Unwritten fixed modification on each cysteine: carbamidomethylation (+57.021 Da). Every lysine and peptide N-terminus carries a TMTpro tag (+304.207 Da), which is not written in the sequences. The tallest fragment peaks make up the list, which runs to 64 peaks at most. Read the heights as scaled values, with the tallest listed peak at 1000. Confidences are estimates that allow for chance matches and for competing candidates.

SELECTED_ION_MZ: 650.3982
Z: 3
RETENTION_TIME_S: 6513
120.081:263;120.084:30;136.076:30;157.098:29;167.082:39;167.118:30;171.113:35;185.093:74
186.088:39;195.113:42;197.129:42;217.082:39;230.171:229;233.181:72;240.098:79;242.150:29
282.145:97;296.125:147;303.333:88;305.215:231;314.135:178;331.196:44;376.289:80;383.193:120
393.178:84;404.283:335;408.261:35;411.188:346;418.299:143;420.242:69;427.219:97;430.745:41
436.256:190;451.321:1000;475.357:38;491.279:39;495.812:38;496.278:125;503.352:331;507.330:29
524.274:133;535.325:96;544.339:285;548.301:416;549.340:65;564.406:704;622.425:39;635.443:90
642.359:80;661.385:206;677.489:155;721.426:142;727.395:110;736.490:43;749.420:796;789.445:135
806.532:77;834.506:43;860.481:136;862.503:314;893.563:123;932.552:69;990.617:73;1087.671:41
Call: MVDVIPPSEILK (strong)
Theoretical neutral mass: 1948.1564 Da
Mass error: +8.4 ppm
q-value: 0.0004
Protein: Mitochondrial proton/calcium exchanger protein (Letm1, Q5XIN6)
Protein's organism: Rattus norvegicus
Measured neutral mass: 1948.173 Da
Order taken from the database: D3-V4
Identified fragments: int(PS-CO) 157.098; int(PS-H2O) 167.082; int(PP-CO) 167.118; int(PS) 185.093; int(PP) 195.113; int(SE) 217.082; int(PPS) 282.145; int(PSE-H2O) 296.125; tag ion 305.215; int(PSE) 314.135; a1 408.261; int(PPSE) 411.188; int(PSEI) 427.219; b1 436.256; y1 451.321; y6++ 495.812; a2 507.330; int(PPSEI) 524.274; b2 535.325; y7++ 544.339; y2 564.406; y3 677.489; a4 721.426; b4 749.420; y4 806.532; a5 834.506; b5 862.503; y5 893.563; y6 990.617; y7 1087.671

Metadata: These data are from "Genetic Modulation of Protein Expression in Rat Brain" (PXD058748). Source species: Rattus norvegicus. Conditions of this sample: material: whole brain. Proteolysis: trypsin. Note that the data were acquired on Orbitrap Fusion with HCD fragmentation.